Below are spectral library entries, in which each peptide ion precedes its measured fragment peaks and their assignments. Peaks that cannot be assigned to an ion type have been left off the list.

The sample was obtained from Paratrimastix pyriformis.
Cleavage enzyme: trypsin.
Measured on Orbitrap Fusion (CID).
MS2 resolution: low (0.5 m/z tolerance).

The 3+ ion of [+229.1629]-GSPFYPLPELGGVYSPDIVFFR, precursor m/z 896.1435
374.28	6	b2
469.15	15	y3
568.38	16	y4
618.32	15	b4
619.39	5	b4 isotope
664.33	11	y5-NH3
681.31	54	y5
682.41	16	y5 isotope
694.39	24	b11(2+)
723.10	100	b12(2+)
735.65	11	y13(2+)
772.34	97	b13(2+)
781.40	59	b5
782.38	21	b5 isotope
839.41	6	y15-H2O(2+)
848.37	19	y15(2+)
854.18	80	b14(2+)
980.50	62	y8
981.64	48	y8 isotope
991.49	77	b7
992.55	50	b7 isotope
994.67	5	b17-H2O(2+)
1060.25	13	b18(2+)
1143.63	98	y9
1144.72	71	y9 isotope
1217.62	11	b9
1218.69	8	b9 isotope
1242.69	7	y10
1299.74	9	y11
1300.68	7	y11 isotope
1330.74	5	b10
1356.83	8	y12
1444.75	7	b12
1445.70	6	b12 isotope
Chance of being right: 99%

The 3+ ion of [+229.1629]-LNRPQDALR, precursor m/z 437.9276
175.20	22	y1
288.22	8	y2
307.34	26	b3(2+)
315.29	3	a1
341.21	8	y3-H2O or y6-H2O(2+)
343.26	12	b1
350.20	11	y6(2+)
359.21	46	y3
360.28	6	y3 isotope
428.69	16	y7(2+)
432.06	26	precursor-H2O(3+)
457.27	11	b2
458.26	4	b2 isotope
474.25	30	y4
475.32	9	y4 isotope
477.27	100	b6(2+)
485.27	7	y8(2+)
512.67	62	b7(2+)
569.40	78	b8(2+)
596.27	18	b3-NH3
597.34	5	b3-NH3 isotope
699.30	25	y6
700.35	10	y6 isotope
Chance of being right: 99%

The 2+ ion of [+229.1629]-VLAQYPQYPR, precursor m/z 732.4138
255.15	5	y2-NH3
272.14	5	y2
301.34	23	a1
329.26	50	b1
414.32	5	a2
418.16	5	y3-NH3
435.20	6	y3
442.32	39	b2
485.27	3	a3
513.28	34	b3
613.44	6	a4
641.36	46	b4
643.40	9	y5-NH3
660.27	54	y5
661.40	3	y5 isotope
723.48	24	precursor-H2O(2+)
776.44	12	a5
804.45	65	b5
823.41	32	y6
933.42	3	y7-H2O
934.38	4	y7-NH3
951.60	43	y7
1001.63	4	a7
1022.54	68	y8
1029.52	20	b7
1030.35	3	b7 isotope
1135.72	100	y9
1136.73	5	y9 isotope
1164.71	5	a8
1192.80	25	b8
Chance of being right: 99%

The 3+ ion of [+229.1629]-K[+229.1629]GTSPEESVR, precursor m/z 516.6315
158.00	8	y1-NH3
175.06	35	y1
361.33	34	y3
402.67	20	y7(2+)
416.85	42	b4(2+)
490.18	32	y4
491.21	11	y4 isotope
510.61	62	precursor-H2O(3+)
529.94	45	b6(2+)
594.49	100	b7(2+)
637.77	64	b8(2+)
678.48	23	b9-H2O(2+)
687.32	39	b9(2+)
716.21	17	y6
803.45	19	y7
Chance of being right: 99%

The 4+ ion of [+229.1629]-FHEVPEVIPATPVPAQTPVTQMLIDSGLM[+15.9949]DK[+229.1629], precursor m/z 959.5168
376.19	14	y1
491.26	19	y2
534.44	37	b7(2+)
591.13	100	b8(2+)
638.22	22	y3
639.25	10	y3 isotope
643.18	8	b3
674.94	11	b10(2+)
725.47	31	b11(2+)
742.32	25	b4
743.36	9	b4 isotope
751.40	12	y4
808.35	38	y5
809.43	12	y5 isotope
823.37	41	b13(2+)
895.53	19	y6
947.67	8	y15(2+)
1010.53	33	y7
1011.39	14	y7 isotope
1022.38	14	b17(2+)
1095.48	16	y18(2+)
1120.25	7	b19(2+)
1123.77	18	y8
1124.72	7	y8 isotope
1180.72	61	b8
1181.70	47	b8 isotope
1193.61	27	y20(2+)
1328.53	36	y23(2+)
Chance of being right: 99%